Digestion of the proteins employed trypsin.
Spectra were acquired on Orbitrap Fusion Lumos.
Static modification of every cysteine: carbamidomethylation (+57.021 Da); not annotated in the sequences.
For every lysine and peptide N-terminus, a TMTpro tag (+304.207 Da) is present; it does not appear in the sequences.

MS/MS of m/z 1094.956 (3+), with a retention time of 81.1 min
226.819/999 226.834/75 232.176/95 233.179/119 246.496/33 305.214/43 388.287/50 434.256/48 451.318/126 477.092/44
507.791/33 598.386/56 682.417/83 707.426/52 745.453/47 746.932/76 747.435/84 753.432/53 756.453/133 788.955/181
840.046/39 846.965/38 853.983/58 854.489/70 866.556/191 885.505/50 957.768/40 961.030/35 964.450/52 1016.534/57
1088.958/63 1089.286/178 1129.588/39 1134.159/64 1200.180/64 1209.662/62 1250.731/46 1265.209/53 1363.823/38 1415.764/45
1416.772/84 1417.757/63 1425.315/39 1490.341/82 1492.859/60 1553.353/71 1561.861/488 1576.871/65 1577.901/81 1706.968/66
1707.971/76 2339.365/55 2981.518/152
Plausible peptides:
* EKPTWLEVDAGKMEGTFK - 99%
Modified residues: only the fixed ones
Elemental formula: C125[13C]28H244N26[15N]8O41S
Theoretical neutral mass: 3281.8476 Da
Share of listed intensity explained: 40%
Fragment assignments: intact tag (305.214) | b1 (434.256) | y1 (451.318) | y2 (598.386) | b6 2+ (682.417) | b7 2+ (746.932) | b7 2+ 13C (747.435) | y8 2+ (753.432) | y4 (756.453) | y9 2+ (788.955) | b9 2+ (853.983) | b9 2+ 13C (854.489) | b2 (866.556) | y5 (885.505) | y6 (1016.534) | prec-H2O 3+ (1088.958) | prec-NH3 3+ (1089.286) | b12 2+ (1134.159) | b5 (1250.731) | b6 (1363.823) | b17 2+ (1416.772) | y17 2+ (1425.315) | b7 (1492.859) | b9 (1706.968) | b9 13C (1707.971)